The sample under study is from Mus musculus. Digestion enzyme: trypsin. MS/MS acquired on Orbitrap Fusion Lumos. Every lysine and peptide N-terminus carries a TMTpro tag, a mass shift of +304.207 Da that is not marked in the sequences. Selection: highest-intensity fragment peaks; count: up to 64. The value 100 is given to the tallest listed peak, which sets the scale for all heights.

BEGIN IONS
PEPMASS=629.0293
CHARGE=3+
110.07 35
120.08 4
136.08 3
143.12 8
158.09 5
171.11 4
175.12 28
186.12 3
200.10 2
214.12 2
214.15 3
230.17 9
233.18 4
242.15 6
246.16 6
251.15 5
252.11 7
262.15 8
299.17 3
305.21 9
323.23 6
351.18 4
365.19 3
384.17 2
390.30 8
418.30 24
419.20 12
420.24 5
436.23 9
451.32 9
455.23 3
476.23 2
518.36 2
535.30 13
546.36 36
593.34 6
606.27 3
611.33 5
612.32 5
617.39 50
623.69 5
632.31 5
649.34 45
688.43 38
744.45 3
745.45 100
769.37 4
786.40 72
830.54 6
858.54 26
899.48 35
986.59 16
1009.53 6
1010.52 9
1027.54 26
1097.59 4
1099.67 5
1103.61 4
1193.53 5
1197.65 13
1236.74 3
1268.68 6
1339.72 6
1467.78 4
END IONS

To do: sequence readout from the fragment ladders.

The precursor has m/z 629.0293 and charge 3+, which gives a neutral mass of 1884.066 Da.

Reading the y ions from the C-terminus, with water plus a proton (19.018) as the start:
y1 175.12: +156.10 = R
y2 246.16: +71.04 = A
y3 436.23: +190.07 = W(+3.99)
y4 535.30: +99.07 = V
y5 649.34: +114.04 = N
y6 786.40: +137.06 = H
y7 899.48: +113.08 = L/I
y8 1027.54: +128.06 = Q
y10 1197.65: +170.11 = a gap that may be A + V, or G + L/I (this step gives no order)
y11 1268.68: +71.03 = A
y12 1339.72: +71.04 = A
y13 1467.78: +128.06 = Q
Beyond the last y ion, up to the whole peptide (MH+): 417.29 = L/I with the terminal +304.21

From the N-terminus, the b series, with one proton (1.007) as its origin:
b1 418.30: +417.29 = L/I with the terminal +304.21
b2 546.36: +128.06 = Q
b3 617.39: +71.03 = A
b4 688.43: +71.04 = A
b5 745.45: +57.02 = G
b6 858.54: +113.09 = L/I
b7 986.59: +128.05 = Q
b8 1099.67: +113.08 = L/I
b9 1236.74: +137.07 = H

The spectrum matches LQAAGIQLHNVW[+3.9949]AR, whose calculated mass is 1884.065 Da. These steps cannot tell L from I.

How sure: 0.90
Fragment ions:
immonium H: 110.07
int GI-CO: 143.12
y1-NH3: 158.09
int GI: 171.11
y1: 175.12
int NV-CO: 186.12
int QA: 200.10
int NV: 214.12
int IQ-CO: 214.15
int IQ: 242.15
y2: 246.16
int LH: 251.15
int HN: 252.11
int GIQ: 299.17
whole tag: 305.21
int HNV: 351.18
int LHN: 365.19
a1: 390.30
b1: 418.30
y3-NH3: 419.20
y3: 436.23
a2: 518.36
y4: 535.30
b2: 546.36
b3: 617.39
y5-NH3: 632.31
y5: 649.34
b4: 688.43
b5: 745.45
y6-NH3: 769.37
y6: 786.40
a6: 830.54
b6: 858.54
y7: 899.48
b7: 986.59
y8-NH3: 1010.52
y8: 1027.54
b8: 1099.67
y10: 1197.65
b9: 1236.74
y11: 1268.68
y12: 1339.72
y13: 1467.78